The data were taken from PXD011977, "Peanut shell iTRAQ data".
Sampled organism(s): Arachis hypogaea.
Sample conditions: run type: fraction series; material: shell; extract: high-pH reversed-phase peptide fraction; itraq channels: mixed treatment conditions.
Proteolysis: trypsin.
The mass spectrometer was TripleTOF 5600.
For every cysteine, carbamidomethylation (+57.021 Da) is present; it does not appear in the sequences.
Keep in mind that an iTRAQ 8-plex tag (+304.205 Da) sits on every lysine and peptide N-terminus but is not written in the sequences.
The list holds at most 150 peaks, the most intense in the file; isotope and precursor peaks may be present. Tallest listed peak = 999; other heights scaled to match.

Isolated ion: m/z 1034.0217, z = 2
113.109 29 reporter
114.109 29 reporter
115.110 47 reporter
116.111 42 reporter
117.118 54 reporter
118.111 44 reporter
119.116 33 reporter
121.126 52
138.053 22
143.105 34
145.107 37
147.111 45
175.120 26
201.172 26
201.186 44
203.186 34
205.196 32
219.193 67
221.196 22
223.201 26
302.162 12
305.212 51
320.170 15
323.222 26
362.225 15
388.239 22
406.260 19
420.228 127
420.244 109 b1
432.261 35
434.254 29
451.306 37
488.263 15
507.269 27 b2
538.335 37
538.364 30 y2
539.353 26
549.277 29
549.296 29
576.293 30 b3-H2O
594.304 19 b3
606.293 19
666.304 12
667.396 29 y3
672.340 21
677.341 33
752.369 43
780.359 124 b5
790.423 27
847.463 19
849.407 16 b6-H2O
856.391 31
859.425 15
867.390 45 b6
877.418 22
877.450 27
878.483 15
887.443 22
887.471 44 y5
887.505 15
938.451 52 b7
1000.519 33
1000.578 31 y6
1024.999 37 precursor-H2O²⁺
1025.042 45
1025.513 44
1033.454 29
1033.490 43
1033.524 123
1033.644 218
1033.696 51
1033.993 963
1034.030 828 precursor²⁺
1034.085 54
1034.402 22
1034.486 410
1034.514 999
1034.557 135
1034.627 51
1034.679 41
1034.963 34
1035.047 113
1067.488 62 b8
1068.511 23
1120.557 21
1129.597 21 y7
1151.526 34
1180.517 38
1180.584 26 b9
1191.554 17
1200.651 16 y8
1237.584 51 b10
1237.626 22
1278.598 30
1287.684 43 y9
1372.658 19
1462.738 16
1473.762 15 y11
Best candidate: DSSGESAELGYESK
Certainty: very strong
Chemical formula: C73[13C]14H139N21[15N]2O34 | Calculated mass: 2066.0265 Da | Error: +1.1 ppm | Explained intensity: 28% | Cleavages seen: 11 of 13 | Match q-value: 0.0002 | Protein: acetyl-CoA carboxytransferase (accA1, E6Y6R8) | Taxon: Arachis hypogaea | Precursor neutral mass: 2066.029 Da